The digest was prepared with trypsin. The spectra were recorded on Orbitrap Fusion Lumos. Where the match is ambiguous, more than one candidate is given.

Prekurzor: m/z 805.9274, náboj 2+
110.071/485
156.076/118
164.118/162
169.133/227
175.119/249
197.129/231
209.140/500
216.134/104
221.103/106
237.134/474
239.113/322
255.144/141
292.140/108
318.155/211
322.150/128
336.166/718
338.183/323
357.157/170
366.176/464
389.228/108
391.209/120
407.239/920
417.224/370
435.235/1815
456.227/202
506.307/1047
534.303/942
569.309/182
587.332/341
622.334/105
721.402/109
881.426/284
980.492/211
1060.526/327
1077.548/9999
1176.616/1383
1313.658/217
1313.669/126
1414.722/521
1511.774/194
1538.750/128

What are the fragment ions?
y1 +R 175.119, y2 +Y 338.183, y5 +LGN 622.334, y6 +V 721.402, y7 +C[Carbamidomethyl] 881.426, y8 +V 980.492, y9 +P 1077.548, y10 +V 1176.616, y11 +H 1313.669, y12 +T 1414.722, y13 +P 1511.774, b2 +VP 197.129, b4 +TH 435.235, b5 +V 534.303, y9-NH3 1060.526, b4-H2O 417.224, a2 169.133, a4 407.239, a5 506.307, internal HV-CO 209.140, internal TH-H2O 221.103, internal HV 237.134, internal TH 239.113, internal PTH-H2O 318.155, internal PTH 336.166, internal PVC[Carbamidomethyl] 357.157, internal VPVC[Carbamidomethyl] 456.227, internal PVC[Carbamidomethyl]VL 569.309, imm(H) 110.071

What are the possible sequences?
VPTHVPVC[Carbamidomethyl]VLGNYR (confident)

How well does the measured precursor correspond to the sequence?
The calculated m/z is 805.9272, so the error is +0.2 ppm.

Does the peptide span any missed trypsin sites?
Zero missed sites.

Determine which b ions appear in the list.
b2, b4 and b5.

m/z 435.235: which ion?
m/z 435.235 corresponds to b4, i.e. the first 4 residues (VPTH), charge 1+.